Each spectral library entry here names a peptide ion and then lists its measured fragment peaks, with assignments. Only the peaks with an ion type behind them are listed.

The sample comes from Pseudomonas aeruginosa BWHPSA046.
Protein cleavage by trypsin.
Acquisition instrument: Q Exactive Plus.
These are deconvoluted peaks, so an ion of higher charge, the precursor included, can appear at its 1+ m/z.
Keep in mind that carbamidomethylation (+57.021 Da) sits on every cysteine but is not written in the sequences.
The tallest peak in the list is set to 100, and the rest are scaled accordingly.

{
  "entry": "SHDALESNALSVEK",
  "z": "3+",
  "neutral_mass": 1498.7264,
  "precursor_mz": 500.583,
  "mz": [110.072, 129.103, 130.087, 147.113, 225.098, 258.146, 273.120, 276.156, 340.126, 357.213, 375.226, 411.162, 462.256, 496.255, 524.250, 575.339, 635.274, 646.378, 653.289, 740.324, 760.415, 837.344, 847.456, 854.366],
  "ab": [14, 19, 9, 16, 14, 22, 7, 26, 12, 7, 14, 69, 100, 8, 60, 52, 6, 30, 27, 10, 10, 5, 12, 10],
  "annotation": ["immonium H", "y1-H2O", "y1-NH3", "y1", "b2", "y2-H2O", "internal SNA", "y2", "b3", "y3-H2O", "y3", "b4", "y4", "a5", "b5", "y5", "b6-H2O", "y6", "b6", "b7", "y7", "b8-NH3", "y8", "b8"]
}
Confidence: confident

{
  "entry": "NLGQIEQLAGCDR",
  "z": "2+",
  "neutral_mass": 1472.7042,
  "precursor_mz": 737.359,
  "mz": [175.119, 200.139, 228.134, 299.171, 413.213, 507.196, 578.234, 586.284, 691.322, 819.375, 948.422, 1061.504, 1189.575, 1246.581],
  "ab": [47, 85, 65, 21, 17, 46, 43, 18, 20, 52, 100, 92, 13, 64],
  "annotation": ["y1", "a2", "b2", "internal LGQ", "b4", "y4", "y5", "y10-H2O++", "y6", "y7", "y8", "y9", "y10", "y11"]
}
Confidence: confident

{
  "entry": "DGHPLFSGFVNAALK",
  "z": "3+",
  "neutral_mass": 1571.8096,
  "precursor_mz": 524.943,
  "mz": [110.072, 120.081, 129.103, 130.086, 147.112, 257.125, 260.198, 285.158, 310.114, 331.236, 356.194, 391.198, 402.272, 492.257, 516.316, 520.252, 615.383, 667.325, 729.413, 762.448, 793.366, 811.374, 819.476, 930.449, 958.446],
  "ab": [9, 100, 10, 3, 10, 9, 4, 4, 19, 7, 5, 6, 4, 8, 27, 22, 38, 19, 4, 8, 6, 32, 12, 4, 12],
  "annotation": ["immonium H", "immonium F", "y1-H2O", "y1-NH3", "y1", "internal NAA", "y2", "internal VNA", "b3", "y3", "internal VNAA", "internal SGFV", "y4", "a5", "y5", "b5", "y6", "b6", "y14++", "y7", "b8-H2O", "b8", "y8", "a9", "b9"]
}
Confidence: confident